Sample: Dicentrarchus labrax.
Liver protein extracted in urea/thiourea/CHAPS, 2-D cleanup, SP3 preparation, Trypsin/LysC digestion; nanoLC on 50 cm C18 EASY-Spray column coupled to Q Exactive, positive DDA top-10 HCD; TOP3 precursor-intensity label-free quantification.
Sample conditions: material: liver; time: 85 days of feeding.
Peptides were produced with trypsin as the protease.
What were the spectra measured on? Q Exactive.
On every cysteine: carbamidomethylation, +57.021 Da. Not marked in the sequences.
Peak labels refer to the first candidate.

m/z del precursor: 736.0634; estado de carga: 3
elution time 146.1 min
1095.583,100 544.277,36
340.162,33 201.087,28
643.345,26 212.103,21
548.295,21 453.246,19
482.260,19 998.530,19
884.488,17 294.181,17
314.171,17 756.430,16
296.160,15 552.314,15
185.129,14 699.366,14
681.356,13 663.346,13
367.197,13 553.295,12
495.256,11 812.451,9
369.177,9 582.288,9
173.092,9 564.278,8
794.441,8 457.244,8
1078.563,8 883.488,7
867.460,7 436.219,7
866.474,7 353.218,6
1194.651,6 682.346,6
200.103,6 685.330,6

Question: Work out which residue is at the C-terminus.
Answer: Lysine, symbol K.

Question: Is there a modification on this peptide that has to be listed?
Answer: No modifications to list.

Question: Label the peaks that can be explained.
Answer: y9 (1095.58) | y4 (544.28) | internal PNQ (340.16) | b2 (201.09) | y5 (643.35) | internal PN (212.10) | y9 2+ (548.30) | internal PNQL (453.25) | y8 (998.53) | y7 (884.49) | y2 (294.18) | b3 (314.17) | y6 (756.43) | b3-H2O (296.16) | internal PNQLV (552.31) | internal AL (185.13) | b7 (699.37) | b7-H2O (681.36) | b4-H2O (367.20) | b5-H2O (495.26) | b8 (812.45) | b6-H2O (582.29) | a2 (173.09) | b8-H2O (794.44) | y3 (457.24) | y9-NH3 (1078.56) | b9 (883.49) | y7-NH3 (867.46) | y10 (1194.65) | b7-NH3 (682.35) | internal AQ (200.10)

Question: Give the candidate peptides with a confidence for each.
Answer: EALAQSVLAEVPNQLVSYFK, probability 99%

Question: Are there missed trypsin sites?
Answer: No.

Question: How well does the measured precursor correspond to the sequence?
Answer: The theoretical value, m/z 736.0633, yields a relative error of +0.1 ppm.

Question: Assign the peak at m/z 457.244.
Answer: m/z: 457.244 | Ion: y3 | Description: the last 3 residues (YFK), charge 1+